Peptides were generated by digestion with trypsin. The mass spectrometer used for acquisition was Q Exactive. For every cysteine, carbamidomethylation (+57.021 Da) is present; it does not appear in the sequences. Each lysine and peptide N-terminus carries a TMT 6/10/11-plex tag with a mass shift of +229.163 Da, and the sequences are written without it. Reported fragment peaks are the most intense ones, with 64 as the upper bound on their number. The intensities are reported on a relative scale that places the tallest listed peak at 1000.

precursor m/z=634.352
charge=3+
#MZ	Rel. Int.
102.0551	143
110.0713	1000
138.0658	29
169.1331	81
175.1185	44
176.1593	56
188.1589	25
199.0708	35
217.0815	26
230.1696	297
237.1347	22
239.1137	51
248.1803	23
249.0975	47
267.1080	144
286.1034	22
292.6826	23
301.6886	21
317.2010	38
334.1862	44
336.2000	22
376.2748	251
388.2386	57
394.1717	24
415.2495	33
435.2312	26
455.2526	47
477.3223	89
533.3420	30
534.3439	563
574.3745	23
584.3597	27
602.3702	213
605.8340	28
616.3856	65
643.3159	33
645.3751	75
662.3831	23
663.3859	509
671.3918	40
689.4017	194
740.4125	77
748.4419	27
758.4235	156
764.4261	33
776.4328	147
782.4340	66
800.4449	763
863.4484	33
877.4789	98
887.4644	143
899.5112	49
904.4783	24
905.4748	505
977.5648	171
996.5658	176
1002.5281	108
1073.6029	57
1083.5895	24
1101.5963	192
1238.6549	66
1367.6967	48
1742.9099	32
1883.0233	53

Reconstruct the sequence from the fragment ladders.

The neutral mass is 1900.034 Da for the 3+ precursor at m/z 634.352.

y fragments, read from the C-terminus, starting with one water and one proton (19.018):
y1 376.2748: +357.2570 = K(+229.16)
y2 477.3223: +101.0475 = T
y3 534.3439: +57.0216 = G
y4 663.3859: +129.0420 = E
y5 800.4449: +137.0590 = H
y6 899.5112: +99.0663 = V
y7 996.5658: +97.0546 = P
Final y -> MH+: 904.48 = residues left unassigned

b ions in order from the N-terminus, measured from a proton (1.007):
b1 317.2010: +316.1937 = S with the terminal +229.16
b2 388.2386: +71.0376 = A
b4 602.3702: +214.1316 = possibly L/I + T
b5 689.4017: +87.0315 = S
b6 776.4328: +87.0311 = S
b7 905.4748: +129.0420 = E
b8 1002.5281: +97.0533 = P
b9 1101.5963: +99.0682 = V
b10 1238.6549: +137.0586 = H
b11 1367.6967: +129.0418 = E
From the last b ion to the whole peptide (MH+, less water): 515.33 = residues left unassigned

These steps get as far as SA[214.1316]SSEPVHEGTK, leaving the gaps open.

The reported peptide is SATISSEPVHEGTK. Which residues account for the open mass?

TI accounts for the 214.1316 gap (calc. 214.132).
Peptide mass: 1900.031 Da (calculated).

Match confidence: 0.99
Fragment assignments: 376.2748 [y1] | 477.3223 [y2] | 534.3439 [y3] | 663.3859 [y4] | 800.4449 [y5] | 899.5112 [y6] | 996.5658 [y7] | 317.2010 [b1] | 388.2386 [b2] | 602.3702 [b4] | 689.4017 [b5] | 776.4328 [b6] | 905.4748 [b7] | 1002.5281 [b8] | 1101.5963 [b9] | 1238.6549 [b10] | 1367.6967 [b11] | 645.3751 [y4-H2O] | 782.4340 [y5-H2O] | 584.3597 [b4-H2O] | 671.3918 [b5-H2O] | 758.4235 [b6-H2O] | 887.4644 [b7-H2O] | 1083.5895 [b9-H2O] | 574.3745 [a4] | 748.4419 [a6] | 877.4789 [a7] | 1073.6029 [a9] | 199.0708 [internal SE-H2O] | 217.0815 [internal SE] | 237.1347 [internal VH] | 239.1137 [internal HE-CO] | 249.0975 [internal HE-H2O] | 267.1080 [internal HE] | 334.1862 [internal PVH] | 102.0551 [Imm-E] | 110.0713 [Imm-H] | 230.1696 [intact tag]